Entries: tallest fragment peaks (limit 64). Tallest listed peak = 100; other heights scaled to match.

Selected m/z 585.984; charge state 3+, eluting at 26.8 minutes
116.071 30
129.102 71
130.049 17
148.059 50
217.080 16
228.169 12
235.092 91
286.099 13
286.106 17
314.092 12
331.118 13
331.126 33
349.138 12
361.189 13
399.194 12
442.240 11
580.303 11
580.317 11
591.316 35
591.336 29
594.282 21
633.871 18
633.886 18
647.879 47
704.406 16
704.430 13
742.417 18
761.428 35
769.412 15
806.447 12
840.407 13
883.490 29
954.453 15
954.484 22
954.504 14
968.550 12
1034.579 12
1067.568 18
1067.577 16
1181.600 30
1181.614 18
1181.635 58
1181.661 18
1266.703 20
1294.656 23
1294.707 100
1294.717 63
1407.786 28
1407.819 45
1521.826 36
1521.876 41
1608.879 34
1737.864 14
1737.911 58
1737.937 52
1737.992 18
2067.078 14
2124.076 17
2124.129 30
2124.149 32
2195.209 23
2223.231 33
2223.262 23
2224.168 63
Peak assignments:
130.049,y1-H2O
148.059,y1
217.080,y2-H2O
228.169,b2
235.092,y2
331.126,y3-H2O
349.138,y3
442.240,b8++
580.303,p-NH3+++
591.316,b11++
704.406,b13++
761.428,b14++
883.490,b8
1181.635,b11
1294.717,b12
1407.819,b13
1521.876,b14
1608.879,b15
Candidate peptides:
1. VKNFVASHIANILNSE	0.90
PTMs: none
Molecular formula: C78H126N22O24
Theoretical neutral mass: 1754.9315 Da
Bond coverage: 7 of 15
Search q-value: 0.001
Source protein: Apolipoprotein B-100 (APOB, P04114)
Species: Homo sapiens
Order not shown by the fragments: V1-K2, N3-H8, I9-N11

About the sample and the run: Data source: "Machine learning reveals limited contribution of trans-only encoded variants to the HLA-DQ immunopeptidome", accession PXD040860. Taxonomy: Homo sapiens. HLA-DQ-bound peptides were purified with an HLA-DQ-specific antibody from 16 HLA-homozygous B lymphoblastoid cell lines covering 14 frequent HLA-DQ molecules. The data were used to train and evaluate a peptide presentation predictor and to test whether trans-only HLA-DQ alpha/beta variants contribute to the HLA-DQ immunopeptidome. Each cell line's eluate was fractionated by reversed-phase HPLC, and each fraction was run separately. Experimental condition: run type: fraction series; strain: IHW09052; material: HLA-homozygous B lymphoblastoid cells; medium: RPMI with 15% fetal bovine serum and sodium pyruvate; extract: HLA-DQ-bound peptides (SPVL3 antibody affinity eluate); fraction: RP-HPLC fraction 24. Protease: none. Measured on TripleTOF 5600.